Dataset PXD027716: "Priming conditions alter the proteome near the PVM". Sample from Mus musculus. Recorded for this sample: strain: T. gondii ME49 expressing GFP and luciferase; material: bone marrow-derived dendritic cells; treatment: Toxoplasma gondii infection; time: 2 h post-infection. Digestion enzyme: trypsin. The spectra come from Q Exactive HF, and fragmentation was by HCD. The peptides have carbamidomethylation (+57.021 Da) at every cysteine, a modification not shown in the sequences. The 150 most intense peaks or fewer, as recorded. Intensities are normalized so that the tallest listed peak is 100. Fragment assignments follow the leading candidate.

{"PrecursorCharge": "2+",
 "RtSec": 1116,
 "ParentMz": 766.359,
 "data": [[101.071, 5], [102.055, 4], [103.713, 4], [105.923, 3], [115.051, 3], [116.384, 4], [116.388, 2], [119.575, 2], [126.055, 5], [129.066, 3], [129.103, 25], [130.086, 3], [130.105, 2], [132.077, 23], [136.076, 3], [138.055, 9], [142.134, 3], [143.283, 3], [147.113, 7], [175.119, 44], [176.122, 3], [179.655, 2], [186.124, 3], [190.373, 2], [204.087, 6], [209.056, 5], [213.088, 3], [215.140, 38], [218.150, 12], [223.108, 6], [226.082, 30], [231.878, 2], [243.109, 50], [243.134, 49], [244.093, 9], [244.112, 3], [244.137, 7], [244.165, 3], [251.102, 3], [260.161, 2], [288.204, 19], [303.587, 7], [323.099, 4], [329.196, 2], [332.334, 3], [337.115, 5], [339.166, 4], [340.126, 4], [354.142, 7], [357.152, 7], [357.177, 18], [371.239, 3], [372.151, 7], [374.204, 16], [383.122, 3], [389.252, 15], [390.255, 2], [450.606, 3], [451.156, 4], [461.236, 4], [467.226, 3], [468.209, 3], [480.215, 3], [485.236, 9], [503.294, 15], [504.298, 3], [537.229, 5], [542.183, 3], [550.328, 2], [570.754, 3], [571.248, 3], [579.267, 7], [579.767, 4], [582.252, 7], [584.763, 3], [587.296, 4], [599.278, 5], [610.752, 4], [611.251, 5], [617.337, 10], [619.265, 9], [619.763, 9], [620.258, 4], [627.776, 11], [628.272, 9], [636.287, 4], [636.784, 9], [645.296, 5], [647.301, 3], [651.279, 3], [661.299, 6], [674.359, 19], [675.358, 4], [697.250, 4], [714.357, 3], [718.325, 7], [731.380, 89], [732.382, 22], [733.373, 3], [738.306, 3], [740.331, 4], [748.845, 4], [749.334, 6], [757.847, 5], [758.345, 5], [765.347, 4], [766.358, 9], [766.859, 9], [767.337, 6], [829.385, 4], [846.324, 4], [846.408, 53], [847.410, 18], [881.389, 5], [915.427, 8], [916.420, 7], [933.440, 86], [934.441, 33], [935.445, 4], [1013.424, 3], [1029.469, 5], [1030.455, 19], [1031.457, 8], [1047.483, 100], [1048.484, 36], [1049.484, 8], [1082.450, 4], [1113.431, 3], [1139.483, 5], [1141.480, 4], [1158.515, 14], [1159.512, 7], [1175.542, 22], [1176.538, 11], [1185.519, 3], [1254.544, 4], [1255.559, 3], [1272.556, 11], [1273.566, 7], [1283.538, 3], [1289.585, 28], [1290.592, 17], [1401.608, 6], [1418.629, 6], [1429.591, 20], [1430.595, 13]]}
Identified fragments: 101.07 (imm. Q); 102.06 (imm. E); 115.05 (int. GG); 175.12 (y1); 176.12 (y1 M+1); 215.14 (a2); 226.08 (int. EN-H2O); 243.11 (int. NQ); 243.13 (b2); 244.09 (int. EN); 244.11 (int. NQ M+1); 244.14 (b2 M+1); 288.20 (y2); 339.17 (b3-H2O); 354.14 (int. ENQ-H2O); 357.15 (int. NQN); 357.18 (b3); 371.24 (y3-H2O); 372.15 (int. ENQ); 389.25 (y3); 390.26 (y3 M+1); 467.23 (y9²⁺); 468.21 (b4-NH3); 485.24 (b4); 503.29 (y4); 504.30 (y4 M+1); 579.27 (y11-H2O²⁺); 579.77 (y11-H2O²⁺ M+1); 582.25 (b5-NH3); 599.28 (b5); 617.34 (y5); 636.29 (y12-H2O²⁺); 636.78 (y12-NH3²⁺); 645.30 (y12²⁺); 674.36 (y6); 675.36 (y6 M+1); 714.36 (y7-NH3); 731.38 (y7); 732.38 (y7 M+1); 757.85 (p-NH3²⁺); 758.35 (p-NH3²⁺ M+1); 766.36 (p²⁺); 766.86 (p²⁺ M+1); 829.39 (y8-NH3); 846.41 (y8); 847.41 (y8 M+1); 915.43 (y9-H2O); 933.44 (y9); 934.44 (y9 M+1); 935.45 (y9 M+2); 1029.47 (y10-H2O); 1030.46 (y10-NH3); 1031.46 (y10-NH3 M+1); 1047.48 (y10); 1048.48 (y10 M+1); 1049.48 (y10 M+2); 1158.52 (y11-NH3); 1159.51 (y11-NH3 M+1); 1175.54 (y11); 1176.54 (y11 M+1); 1272.56 (y12-NH3); 1273.57 (y12-NH3 M+1); 1289.59 (y12); 1290.59 (y12 M+1); 1401.61 (y13-NH3); 1418.63 (y13)
Candidates:
#1 IENQNSDGGNNTIR (prob. 0.99)
PTMs: none
Molecular formula: C59H98N22O26
Theoretical neutral mass: 1530.7023 Da
Explained intensity: 72%
Bond coverage: 13 of 13
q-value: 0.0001
Organism: Mus musculus
Order taken from the database: none